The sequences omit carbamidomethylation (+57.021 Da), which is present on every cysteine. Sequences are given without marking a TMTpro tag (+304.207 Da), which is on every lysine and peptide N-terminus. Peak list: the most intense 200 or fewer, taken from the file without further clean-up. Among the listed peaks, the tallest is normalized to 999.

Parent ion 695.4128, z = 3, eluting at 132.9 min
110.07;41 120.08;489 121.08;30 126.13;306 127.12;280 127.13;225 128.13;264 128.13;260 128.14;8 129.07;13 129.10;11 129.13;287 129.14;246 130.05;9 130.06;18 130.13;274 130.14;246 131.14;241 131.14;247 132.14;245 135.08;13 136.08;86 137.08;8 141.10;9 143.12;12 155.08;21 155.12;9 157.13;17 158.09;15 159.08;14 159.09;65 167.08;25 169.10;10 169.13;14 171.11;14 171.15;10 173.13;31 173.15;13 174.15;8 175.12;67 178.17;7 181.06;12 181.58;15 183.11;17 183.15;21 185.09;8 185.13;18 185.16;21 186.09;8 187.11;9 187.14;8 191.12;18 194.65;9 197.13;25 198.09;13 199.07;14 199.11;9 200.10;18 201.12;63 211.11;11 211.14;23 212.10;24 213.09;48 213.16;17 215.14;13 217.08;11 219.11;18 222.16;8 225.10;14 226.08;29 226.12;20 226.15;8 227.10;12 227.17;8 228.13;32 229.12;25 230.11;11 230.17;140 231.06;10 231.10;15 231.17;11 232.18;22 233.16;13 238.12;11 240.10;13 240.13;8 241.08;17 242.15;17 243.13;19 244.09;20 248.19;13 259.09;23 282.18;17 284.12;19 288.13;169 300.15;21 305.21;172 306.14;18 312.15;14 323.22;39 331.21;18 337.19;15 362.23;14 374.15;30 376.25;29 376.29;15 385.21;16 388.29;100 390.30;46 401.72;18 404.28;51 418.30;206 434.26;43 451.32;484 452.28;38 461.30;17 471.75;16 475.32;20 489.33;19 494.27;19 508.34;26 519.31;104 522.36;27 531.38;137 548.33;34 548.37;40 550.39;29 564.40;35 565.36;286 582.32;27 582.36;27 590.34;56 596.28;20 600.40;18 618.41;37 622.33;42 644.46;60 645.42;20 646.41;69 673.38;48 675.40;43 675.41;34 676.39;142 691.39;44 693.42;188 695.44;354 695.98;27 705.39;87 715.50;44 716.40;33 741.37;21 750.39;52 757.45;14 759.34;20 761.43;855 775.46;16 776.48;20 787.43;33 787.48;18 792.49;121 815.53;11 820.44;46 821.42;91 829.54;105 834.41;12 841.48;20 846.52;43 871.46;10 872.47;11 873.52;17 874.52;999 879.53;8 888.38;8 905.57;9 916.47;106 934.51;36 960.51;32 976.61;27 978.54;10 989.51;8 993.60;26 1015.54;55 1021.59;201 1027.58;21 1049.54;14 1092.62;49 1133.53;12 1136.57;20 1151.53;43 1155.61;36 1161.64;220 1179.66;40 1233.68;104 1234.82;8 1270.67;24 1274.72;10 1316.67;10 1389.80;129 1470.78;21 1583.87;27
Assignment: ILDDIFASLVQNK - 99%
Modifications: only the fixed ones | Theoretical neutral mass: 2083.2174 Da | Bonds covered: 12 of 12 | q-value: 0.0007 | Species: Mus musculus
Marked peaks: imm(F) (120.08), imm(F) isotope (121.08), tag reporter (126.13), tag reporter (127.12), tag reporter (127.13), tag reporter (128.13), tag reporter (128.13), tag reporter (128.14), tag reporter (129.13), tag reporter (129.14), tag reporter (130.13), tag reporter (130.14), tag reporter (131.14), tag reporter (131.14), tag reporter (132.14), internal-AS (159.08), internal-SL-CO (173.13), internal-SL-H2O (183.11), internal-LV-CO (185.16), internal-FA-CO (191.12), internal-SL (201.12), internal-LV (213.16), internal-FA (219.11), internal-VQ (228.13), internal-LD (229.12), internal-DD (231.06), internal-FAS-H2O (288.13), whole tag (305.21), internal-FAS (306.14), a1 (390.30), b1 (418.30), y1 (451.32), b2 (531.38), y2-NH3 (548.33), y2 (565.36), a3 (618.41), b3 (646.41), y3-H2O (675.41), y3-NH3 (676.39), y3 (693.42), b4 (761.43), y4-NH3 (775.46), y4 (792.49), a5 (846.52), b5 (874.52), y5 (905.57), a6 (993.60), b6 (1021.59), b7 (1092.62), b8-H2O (1161.64), b8 (1179.66), b9-H2O (1274.72)

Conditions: Organism(s): Mus musculus. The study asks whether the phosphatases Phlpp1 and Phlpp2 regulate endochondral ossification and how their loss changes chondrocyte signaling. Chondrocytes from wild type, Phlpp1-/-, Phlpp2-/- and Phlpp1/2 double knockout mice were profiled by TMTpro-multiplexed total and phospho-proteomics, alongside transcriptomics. The sample: material: chondrocytes; extract: total protein (unenriched); fraction: 11. The proteins had been digested by trypsin. The experiment used Orbitrap Fusion Lumos as its mass spectrometer.